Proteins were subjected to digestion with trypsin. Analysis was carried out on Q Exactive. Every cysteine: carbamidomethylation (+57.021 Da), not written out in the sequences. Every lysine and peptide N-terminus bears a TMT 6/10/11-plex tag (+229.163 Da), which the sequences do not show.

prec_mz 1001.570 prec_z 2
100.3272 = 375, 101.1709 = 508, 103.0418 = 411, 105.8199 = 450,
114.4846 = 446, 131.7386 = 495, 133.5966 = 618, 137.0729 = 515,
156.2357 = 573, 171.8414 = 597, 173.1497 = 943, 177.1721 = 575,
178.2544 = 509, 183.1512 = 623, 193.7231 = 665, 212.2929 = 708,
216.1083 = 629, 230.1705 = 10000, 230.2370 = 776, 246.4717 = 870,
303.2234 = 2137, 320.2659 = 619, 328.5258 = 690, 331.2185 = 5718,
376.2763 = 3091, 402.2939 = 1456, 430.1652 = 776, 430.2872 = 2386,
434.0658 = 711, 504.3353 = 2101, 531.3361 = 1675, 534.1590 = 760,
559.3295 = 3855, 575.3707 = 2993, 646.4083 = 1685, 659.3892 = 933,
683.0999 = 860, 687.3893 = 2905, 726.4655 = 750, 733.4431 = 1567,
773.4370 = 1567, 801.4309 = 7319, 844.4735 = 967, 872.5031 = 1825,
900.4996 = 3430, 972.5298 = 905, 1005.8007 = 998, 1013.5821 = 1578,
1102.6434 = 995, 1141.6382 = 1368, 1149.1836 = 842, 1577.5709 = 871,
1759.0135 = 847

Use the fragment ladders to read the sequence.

With a charge of 2+, the precursor at m/z 1001.570 amounts to 2001.125 Da as a neutral molecule.

Reading from the C-terminal end, the y series starts at water plus a proton (19.018):
y1 376.2763: +357.2585 = K(+229.16)
y2 504.3353: +128.0590 = Q
y3 575.3707: +71.0354 = A
y4 646.4083: +71.0376 = A
y5 733.4431: +87.0348 = S
y(n) 1102.6434: +369.2003 = a stretch that the mass alone does not identify
Gap from the last y ion to MH+: 899.49 = a stretch that the mass alone does not identify

The b ions, taken from the N-terminus, build up from a proton (1.007):
b1 331.2185: +330.2112 = T with the terminal +229.16
b2 430.2872: +99.0687 = V
b3 559.3295: +129.0423 = E
b4 687.3893: +128.0598 = Q
b5 801.4309: +114.0416 = N
b6 900.4996: +99.0687 = V
b7 1013.5821: +113.0825 = L/I
b8 1141.6382: +128.0561 = Q

Between the cleavages of b 1141.6382 and y 733.4431, by the precursor mass: 128.06 = Q

Matched peptide: TVEQNVLQQSAAQK. Calculated mass: 2001.126 Da. Note that the steps do not separate L from I.

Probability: 99%
Marked peaks: 230.1705 = intact tag; 801.4309 = b5; 331.2185 = b1; 559.3295 = b3; 900.4996 = b6; 376.2763 = y1; 575.3707 = y3; 687.3893 = b4; 430.2872 = b2; 303.2234 = a1; 504.3353 = y2; 872.5031 = a6; 646.4083 = y4; 531.3361 = a3; 1013.5821 = b7; 733.4431 = y5; 773.4370 = a5; 402.2939 = a2; 1141.6382 = b8; 1102.6434 = y8; 844.4735 = y6-NH3; 659.3892 = a4; 972.5298 = y7-NH3